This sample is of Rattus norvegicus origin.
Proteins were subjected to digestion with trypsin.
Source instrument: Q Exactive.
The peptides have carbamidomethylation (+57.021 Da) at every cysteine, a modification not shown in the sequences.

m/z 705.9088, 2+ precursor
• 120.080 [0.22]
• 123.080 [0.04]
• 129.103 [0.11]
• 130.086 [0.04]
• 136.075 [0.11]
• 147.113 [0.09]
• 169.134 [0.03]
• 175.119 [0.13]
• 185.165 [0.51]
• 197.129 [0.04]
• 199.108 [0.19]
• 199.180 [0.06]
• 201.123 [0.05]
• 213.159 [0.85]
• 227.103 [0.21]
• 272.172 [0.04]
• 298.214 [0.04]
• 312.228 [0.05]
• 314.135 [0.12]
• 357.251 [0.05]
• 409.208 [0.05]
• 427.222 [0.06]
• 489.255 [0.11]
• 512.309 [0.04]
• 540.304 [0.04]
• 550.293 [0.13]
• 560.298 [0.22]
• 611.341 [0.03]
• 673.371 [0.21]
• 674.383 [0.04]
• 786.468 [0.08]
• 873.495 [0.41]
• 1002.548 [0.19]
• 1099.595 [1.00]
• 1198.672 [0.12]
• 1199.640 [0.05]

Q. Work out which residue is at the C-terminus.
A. Arginine, i.e. R.

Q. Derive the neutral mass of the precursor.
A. 1409.803 Da, where the mass equals 2 times (m/z − 1.00728).

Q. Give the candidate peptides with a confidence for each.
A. LVVPESLLAWQR
Certainty: confident
Runners-up: nothing close

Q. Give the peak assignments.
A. y9 = 1099.595, b2 = 213.159, a2 = 185.165, y7 = 873.495, y4 = 560.298, y5 = 673.371, internal PE = 227.103, internal PE-CO = 199.108, y8 = 1002.548, y9++ = 550.293, y1 = 175.119, y10 = 1198.672, internal PES = 314.135, y3 = 489.255, y6 = 786.468, internal PESL = 427.222, internal SL = 201.123, b3 = 312.228, internal PESLL = 540.304, internal LLA = 298.214, internal VP = 197.129, internal PESLLA = 611.341, internal VP-CO = 169.134

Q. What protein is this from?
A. Phospholipase B-like 1 (Plbd1, Q5U2V4), residues 315 to 326 (shared; other genes: 1).

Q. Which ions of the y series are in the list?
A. y1, y3, y4, y5, y6, y7, y8, y9 and y10.